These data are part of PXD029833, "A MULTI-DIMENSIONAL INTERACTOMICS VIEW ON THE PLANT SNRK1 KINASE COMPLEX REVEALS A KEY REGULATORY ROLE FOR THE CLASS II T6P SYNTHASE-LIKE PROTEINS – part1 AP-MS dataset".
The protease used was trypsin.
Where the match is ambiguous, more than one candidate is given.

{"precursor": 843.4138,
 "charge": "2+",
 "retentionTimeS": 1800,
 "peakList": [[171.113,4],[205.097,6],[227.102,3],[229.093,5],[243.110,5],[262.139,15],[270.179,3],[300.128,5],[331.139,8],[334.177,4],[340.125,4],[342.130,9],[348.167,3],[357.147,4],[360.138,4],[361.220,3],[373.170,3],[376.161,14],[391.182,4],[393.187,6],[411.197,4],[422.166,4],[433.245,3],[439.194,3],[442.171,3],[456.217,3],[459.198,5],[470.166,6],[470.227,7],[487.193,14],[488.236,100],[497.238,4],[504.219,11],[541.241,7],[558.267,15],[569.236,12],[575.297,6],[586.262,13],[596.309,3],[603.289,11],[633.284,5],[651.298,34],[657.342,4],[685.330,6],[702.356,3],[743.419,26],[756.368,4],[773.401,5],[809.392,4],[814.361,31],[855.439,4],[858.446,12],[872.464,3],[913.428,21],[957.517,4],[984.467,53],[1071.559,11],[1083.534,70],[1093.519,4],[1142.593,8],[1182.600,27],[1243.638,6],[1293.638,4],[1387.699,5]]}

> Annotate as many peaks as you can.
{"488.236": "y4", "1083.534": "y9", "984.467": "y8", "651.298": "y5", "814.361": "y6", "1182.600": "y10", "913.428": "y7", "262.139": "y2", "487.193": "b5-17", "376.161": "b4", "586.262": "b6-17", "504.219": "b5", "603.289": "b6", "342.130": "int(PED)", "470.227": "y4-18", "685.330": "b7-17", "205.097": "b2", "575.297": "a6", "229.093": "int(GGN)", "243.110": "int(NQ)", "300.128": "int(GNQ)", "633.284": "y5-18", "855.439": "b9-17", "1293.638": "y11-17", "334.177": "int(AVY)", "171.113": "int(VA)", "756.368": "b8-17", "497.238": "int(AVYY)", "391.182": "y3", "702.356": "b7", "227.102": "int(PE)", "270.179": "int(VVA)", "433.245": "int(VAVY)", "872.464": "b9", "373.170": "y3-18", "348.167": "a4"}

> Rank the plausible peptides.
FGGNQVVAVYYPEDK
Estimated probability: 99%

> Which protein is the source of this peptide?
Splicing factor U2af large subunit B (U2AF65B, Q8L716), residues 567 to 581 (shared; other genes: 7).

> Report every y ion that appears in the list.
y2, y3, y4, y5, y6, y7, y8, y9 and y10.

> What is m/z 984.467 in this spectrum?
m/z 984.467: y8, the last 8 residues (AVYYPEDK), charge 1+.

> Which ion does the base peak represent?
m/z 488.236 is identified as y4, representing the last 4 residues (PEDK), charge 1+.